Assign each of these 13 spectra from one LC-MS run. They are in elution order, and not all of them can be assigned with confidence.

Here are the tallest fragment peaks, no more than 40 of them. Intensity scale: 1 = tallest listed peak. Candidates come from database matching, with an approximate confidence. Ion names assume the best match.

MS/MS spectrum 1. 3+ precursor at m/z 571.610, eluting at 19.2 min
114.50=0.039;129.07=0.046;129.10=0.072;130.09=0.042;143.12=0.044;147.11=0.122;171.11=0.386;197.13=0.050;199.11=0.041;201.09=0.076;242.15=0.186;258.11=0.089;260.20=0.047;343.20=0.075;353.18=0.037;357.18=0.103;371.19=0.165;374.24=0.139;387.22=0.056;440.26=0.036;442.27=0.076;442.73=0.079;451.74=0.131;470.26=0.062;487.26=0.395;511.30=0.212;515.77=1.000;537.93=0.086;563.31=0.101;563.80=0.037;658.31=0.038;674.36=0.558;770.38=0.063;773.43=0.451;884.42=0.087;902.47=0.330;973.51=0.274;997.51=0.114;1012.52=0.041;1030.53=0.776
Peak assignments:
y1-H2O 129.10
y1-NH3 130.09
y1 147.11
a2 171.11
b2 199.11
a3 242.15
y14+++ 537.93
y11++ 658.31
Putative IDs:
  TPAQYDASELK(+57.02)ASM(+15.99)K	0.35
  anything else	0.65

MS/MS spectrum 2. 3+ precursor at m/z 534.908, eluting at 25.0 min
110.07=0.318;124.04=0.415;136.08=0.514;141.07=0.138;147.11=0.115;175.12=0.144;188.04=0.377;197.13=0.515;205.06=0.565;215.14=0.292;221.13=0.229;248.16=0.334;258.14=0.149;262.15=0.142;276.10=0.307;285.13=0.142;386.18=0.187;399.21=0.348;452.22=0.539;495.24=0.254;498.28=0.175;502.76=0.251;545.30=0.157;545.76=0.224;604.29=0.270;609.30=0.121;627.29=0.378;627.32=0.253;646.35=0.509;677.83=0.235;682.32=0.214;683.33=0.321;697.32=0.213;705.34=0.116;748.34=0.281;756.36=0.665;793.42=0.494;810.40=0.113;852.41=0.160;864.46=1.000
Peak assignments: none
Putative IDs: unknown

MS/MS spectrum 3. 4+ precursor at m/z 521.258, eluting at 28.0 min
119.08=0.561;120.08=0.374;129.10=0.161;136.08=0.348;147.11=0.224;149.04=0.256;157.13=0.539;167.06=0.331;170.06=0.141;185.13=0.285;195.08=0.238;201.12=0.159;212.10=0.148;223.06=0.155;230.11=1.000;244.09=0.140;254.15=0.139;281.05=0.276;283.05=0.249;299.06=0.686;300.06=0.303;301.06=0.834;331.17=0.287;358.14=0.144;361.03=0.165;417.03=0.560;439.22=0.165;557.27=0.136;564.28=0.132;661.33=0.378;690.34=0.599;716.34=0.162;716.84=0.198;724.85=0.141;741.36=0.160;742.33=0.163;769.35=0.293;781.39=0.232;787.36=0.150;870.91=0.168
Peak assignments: none
Putative IDs: not identified

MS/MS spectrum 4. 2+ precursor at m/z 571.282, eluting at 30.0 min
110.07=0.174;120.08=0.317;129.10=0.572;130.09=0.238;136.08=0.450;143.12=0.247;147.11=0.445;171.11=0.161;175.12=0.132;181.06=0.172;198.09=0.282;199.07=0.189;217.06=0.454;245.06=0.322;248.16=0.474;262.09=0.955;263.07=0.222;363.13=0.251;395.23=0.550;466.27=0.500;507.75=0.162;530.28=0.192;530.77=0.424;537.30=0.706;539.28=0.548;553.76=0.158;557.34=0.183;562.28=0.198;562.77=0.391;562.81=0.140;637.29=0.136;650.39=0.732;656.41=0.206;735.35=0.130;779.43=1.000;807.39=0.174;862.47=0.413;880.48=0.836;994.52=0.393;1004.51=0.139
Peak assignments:
Imm-F 120.08
y1-H2O 129.10
y1-NH3 130.09
y1 147.11
b2-CH4SO 198.09
b2-NH3 245.06
y2 248.16
b2 262.09
b3 363.13
y3 395.23
y4 466.27
y5 537.30
precursor-CH4SO++ 539.28
precursor-H2O++ 562.28
precursor-NH3++ 562.77
y6 650.39
y7 779.43
y8-H2O 862.47
y8 880.48
y9 994.52
Putative IDs:
  M(+15.99)NTELAAFTK	0.99

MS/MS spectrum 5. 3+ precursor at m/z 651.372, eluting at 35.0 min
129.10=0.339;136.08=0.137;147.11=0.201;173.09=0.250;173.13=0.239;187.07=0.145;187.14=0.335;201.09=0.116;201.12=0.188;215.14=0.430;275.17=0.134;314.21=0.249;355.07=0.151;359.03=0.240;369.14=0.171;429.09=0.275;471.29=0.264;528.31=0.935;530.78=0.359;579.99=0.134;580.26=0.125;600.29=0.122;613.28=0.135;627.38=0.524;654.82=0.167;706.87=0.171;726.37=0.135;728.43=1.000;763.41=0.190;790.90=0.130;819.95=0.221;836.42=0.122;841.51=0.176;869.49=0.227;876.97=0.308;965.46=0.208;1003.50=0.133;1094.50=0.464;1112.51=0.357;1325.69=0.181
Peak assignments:
y1-H2O 129.10
y1 147.11
a2 187.14
b2 215.14
b3 314.21
y16+++ 579.99
y13++ 706.87
y14++ 763.41
y15++ 819.95
y16++ 869.49
Putative IDs:
  TLVLLM(+15.99)GK(+57.02)EGVHGGLINK	0.25
  TLVLLM(+15.99)GKEGVH(+57.02)GGLINK	0.05
  anything else	0.70
Localization is not certain.

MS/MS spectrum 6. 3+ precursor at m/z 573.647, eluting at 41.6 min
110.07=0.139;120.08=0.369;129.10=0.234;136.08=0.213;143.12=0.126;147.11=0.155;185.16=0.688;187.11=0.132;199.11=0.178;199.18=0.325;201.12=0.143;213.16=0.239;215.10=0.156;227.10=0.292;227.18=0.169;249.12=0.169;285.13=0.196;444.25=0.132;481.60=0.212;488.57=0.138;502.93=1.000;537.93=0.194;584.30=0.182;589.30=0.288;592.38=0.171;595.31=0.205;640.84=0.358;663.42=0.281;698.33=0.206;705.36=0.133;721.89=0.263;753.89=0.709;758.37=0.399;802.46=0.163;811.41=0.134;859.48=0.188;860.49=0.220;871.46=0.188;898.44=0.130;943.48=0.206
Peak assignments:
Imm-F 120.08
a2 185.16
b2 213.16
y13+++ 502.93
y10++ 584.30
y11++ 640.84
y6 698.33
y12++ 705.36
y13-CH4SO++ 721.89
y13++ 753.89
y7 811.41
Putative IDs:
  VIPELNGK(+57.02)LTGM(+15.99)AFR	0.40
  anything else	0.60

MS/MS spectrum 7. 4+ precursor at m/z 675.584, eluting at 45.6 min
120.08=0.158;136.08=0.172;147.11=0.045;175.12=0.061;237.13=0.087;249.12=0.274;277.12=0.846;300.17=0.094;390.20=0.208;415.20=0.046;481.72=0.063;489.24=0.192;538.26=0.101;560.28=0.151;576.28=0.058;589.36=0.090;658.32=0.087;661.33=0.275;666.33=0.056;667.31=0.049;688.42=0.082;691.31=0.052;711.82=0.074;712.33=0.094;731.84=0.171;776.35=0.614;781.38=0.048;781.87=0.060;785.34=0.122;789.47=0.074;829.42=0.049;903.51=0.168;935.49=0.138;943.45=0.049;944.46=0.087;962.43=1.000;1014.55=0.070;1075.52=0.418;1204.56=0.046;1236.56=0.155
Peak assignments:
y1 147.11
b2 237.13
y5 589.36
y6 688.42
b12++ 711.82
b12++ 13C 712.33
b20+++ 776.35
b13++ 785.34
y7 789.47
y8 903.51
y9-NH3 1014.55
Putative IDs:
  VHAIQC(+57.02)DVRDP(+15.99)DM(+15.99)VQNTVSELIK	0.35
  anything else	0.65

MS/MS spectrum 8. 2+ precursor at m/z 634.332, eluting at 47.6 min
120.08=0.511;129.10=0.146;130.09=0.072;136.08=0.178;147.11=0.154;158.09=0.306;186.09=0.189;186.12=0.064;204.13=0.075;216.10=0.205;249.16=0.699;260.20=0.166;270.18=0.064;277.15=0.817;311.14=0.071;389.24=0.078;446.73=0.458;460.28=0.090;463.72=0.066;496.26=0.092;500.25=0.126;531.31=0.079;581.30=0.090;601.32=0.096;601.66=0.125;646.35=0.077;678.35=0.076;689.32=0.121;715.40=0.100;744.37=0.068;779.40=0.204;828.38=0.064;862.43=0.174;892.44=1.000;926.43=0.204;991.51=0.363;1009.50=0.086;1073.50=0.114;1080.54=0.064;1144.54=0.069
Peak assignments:
y1-H2O 129.10
y1-NH3 130.09
Imm-Y 136.08
y1 147.11
y2-H2O 186.12
y2 204.13
a2 249.16
b2 277.15
y8++ 446.73
y9++ 496.26
int(PM(+31.99)LTVD) 689.32
y8 892.44
y9 991.51
Putative IDs:
  YIVPM(+31.99)LTVDGK	0.35
  anything else	0.65

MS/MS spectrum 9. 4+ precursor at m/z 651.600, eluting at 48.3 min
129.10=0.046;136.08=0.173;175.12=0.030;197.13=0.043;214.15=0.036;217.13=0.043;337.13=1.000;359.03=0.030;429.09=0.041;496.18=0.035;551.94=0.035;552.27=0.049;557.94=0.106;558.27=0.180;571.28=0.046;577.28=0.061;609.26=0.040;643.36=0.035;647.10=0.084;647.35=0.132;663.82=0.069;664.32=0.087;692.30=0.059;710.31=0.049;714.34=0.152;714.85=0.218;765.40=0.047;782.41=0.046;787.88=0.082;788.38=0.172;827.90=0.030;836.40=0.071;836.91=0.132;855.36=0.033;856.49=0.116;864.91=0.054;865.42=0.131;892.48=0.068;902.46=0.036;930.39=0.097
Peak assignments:
y1 175.12
a2 214.15
y12++ 643.36
precursor-H2O++++ 647.10
precursor-NH3++++ 647.35
y8 856.49
Putative IDs:
  QIQEQHVQIDVDVSKPDLTAALR	0.45
  anything else	0.55

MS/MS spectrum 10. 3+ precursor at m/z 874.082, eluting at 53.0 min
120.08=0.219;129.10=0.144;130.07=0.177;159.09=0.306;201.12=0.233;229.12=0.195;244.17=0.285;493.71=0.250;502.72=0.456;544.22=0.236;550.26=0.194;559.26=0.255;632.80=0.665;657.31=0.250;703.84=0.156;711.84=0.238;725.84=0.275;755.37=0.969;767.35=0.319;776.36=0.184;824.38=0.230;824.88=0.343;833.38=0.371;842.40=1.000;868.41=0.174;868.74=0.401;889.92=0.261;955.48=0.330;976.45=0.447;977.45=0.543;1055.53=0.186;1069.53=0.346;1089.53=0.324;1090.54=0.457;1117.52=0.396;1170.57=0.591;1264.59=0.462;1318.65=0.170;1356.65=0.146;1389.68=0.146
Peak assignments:
Imm-F 120.08
y1-H2O 129.10
Imm-W 159.09
int(SI) 201.12
y2 244.17
b10-H2O++ 493.71
b10++ 502.72
b11-H2O++ 550.26
b11++ 559.26
b12++ 632.80
b13++ 725.84
y8 755.37
b14-H2O++ 767.35
b14++ 776.36
b15++ 833.38
y9 842.40
precursor-NH3+++ 868.41
precursor-NH3+++ 13C 868.74
b16++ 889.92
y10 955.48
y11 1069.53
b11 1117.52
y12 1170.57
b12 1264.59
y13 1356.65
Putative IDs:
  FNGGGHIN(-17.03)HSIFWTNLSPNGGGEPK	0.20
  FN(-17.03)GGGHINHSIFWTNLSPNGGGEPK	0.20
  anything else	0.60
Localization is not certain.

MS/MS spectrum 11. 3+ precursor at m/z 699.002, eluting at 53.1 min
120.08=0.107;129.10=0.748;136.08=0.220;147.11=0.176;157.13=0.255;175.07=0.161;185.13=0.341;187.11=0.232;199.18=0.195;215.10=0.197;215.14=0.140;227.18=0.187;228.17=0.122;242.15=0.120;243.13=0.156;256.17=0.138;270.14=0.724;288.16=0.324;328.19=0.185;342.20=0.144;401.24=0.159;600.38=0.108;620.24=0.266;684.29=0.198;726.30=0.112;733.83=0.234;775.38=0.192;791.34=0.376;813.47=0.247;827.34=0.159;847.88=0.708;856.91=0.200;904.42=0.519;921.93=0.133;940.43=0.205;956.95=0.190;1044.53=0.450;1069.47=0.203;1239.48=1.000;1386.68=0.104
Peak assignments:
y1-H2O 129.10
y1 147.11
b2 175.07
int(DV-CO) 187.11
int(IL-CO) 199.18
int(DV) 215.10
int(IL) 227.18
int(VK) 228.17
b3-H2O 270.14
b3 288.16
int(LDV) 328.19
int(LLD) 342.20
b4 401.24
y10++ 620.24
y11++ 684.29
y6 726.30
y12++ 733.83
y13++ 791.34
y14++ 847.88
y15++ 904.42
y10 1239.48
Putative IDs:
  SSILLDVKPWDDETDM(+31.99)AK	0.85
  anything else	0.15

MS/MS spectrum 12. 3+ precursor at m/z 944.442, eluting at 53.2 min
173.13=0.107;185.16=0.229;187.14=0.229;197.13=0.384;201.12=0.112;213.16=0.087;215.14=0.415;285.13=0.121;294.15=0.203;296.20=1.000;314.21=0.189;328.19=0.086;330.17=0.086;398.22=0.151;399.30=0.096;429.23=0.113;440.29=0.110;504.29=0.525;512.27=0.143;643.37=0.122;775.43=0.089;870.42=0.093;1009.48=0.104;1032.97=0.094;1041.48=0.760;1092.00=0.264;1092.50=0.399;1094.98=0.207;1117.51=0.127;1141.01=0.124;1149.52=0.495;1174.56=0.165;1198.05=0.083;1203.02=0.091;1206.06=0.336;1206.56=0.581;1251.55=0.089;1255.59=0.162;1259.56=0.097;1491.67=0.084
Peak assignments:
int(TV-CO) 173.13
int(VI-CO) 185.16
a2 187.14
b2-H2O 197.13
int(TV) 201.12
int(VI) 213.16
b2 215.14
y2 294.15
b3-H2O 296.20
b3 314.21
int(VID) 328.19
int(IDT) 330.17
int(TVID) 429.23
y4-CH4SO 440.29
y4 504.29
b6 643.37
b16++ 870.42
y8 1092.50
y18++ 1094.98
y20++ 1203.02
y21++ 1259.56
Putative IDs:
  LTVIDTP(+15.99)GFGDHINNENC(+57.02)WQPIM(+15.99)K	0.30
  anything else	0.70

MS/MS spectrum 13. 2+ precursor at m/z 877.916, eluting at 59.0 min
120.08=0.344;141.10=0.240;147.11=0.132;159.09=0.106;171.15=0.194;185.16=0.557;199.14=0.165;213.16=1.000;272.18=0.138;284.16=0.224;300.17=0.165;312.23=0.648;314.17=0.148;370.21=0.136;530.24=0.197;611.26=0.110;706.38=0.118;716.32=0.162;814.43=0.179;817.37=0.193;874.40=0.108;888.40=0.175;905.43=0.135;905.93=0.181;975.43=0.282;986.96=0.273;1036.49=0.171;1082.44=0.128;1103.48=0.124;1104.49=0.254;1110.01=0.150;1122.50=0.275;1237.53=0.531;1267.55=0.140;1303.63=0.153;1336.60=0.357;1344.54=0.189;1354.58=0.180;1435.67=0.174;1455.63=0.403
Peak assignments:
Imm-F 120.08
y1 147.11
Imm-W 159.09
a2 185.16
b2 213.16
b3 312.23
int(VVD) 314.17
y9 1082.44
y11 1344.54
Putative IDs:
  LVVVDFSATW(+15.99)C(+57.02)GPC(+57.02)K	0.20
  LVVVDFSATWC(+57.02)GP(+15.99)C(+57.02)K	0.20
  anything else	0.60
Localization is not certain.

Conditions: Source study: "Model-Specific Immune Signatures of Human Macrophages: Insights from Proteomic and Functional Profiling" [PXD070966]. This sample is of Homo sapiens origin. Experimental condition: material: PBMC-derived macrophages; treatment: untreated; time: 48 h; medium: RPMI-1640 with 5% human serum and M-CSF. Digestion protease: trypsin. The peptide ions were fragmented by HCD; the mass spectrometer was Orbitrap Exploris 480.